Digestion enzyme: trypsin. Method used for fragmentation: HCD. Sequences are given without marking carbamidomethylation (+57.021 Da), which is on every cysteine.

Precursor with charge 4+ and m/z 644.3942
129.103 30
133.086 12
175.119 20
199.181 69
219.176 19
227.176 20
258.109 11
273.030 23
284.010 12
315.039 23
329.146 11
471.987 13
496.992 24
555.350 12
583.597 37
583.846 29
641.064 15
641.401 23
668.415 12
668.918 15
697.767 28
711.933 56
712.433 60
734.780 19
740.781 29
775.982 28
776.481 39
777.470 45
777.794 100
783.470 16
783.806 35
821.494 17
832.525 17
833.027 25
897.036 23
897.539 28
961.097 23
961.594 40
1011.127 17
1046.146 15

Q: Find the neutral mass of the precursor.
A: 2573.548 Da, obtained as 4 × (m/z − 1.00728).

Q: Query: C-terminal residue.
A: R, that is, arginine.

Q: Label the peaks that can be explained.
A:
  175.119 y1
  199.181 a2
  227.176 b2
  329.146 int(QEA)
  555.350 y13^3
  641.064 y15^3
  641.401 y15^3 M+1
  668.415 y10^2
  668.918 y10^2 M+1
  697.767 y17^3
  711.933 y11^2
  712.433 y11^2 M+1
  740.781 y18^3
  775.982 y12^2
  776.481 y12^2 M+1
  783.470 y19^3
  783.806 y19^3 M+1
  832.525 y13^2
  833.027 y13^2 M+1
  961.097 y15^2
  961.594 y15^2 M+1
  1046.146 y17^2

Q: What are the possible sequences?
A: LLQEAVKEIKSYLKRIFQLVR [0.99]

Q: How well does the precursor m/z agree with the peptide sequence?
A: The calculated value is m/z 644.3928, and the resulting error is +2.2 ppm.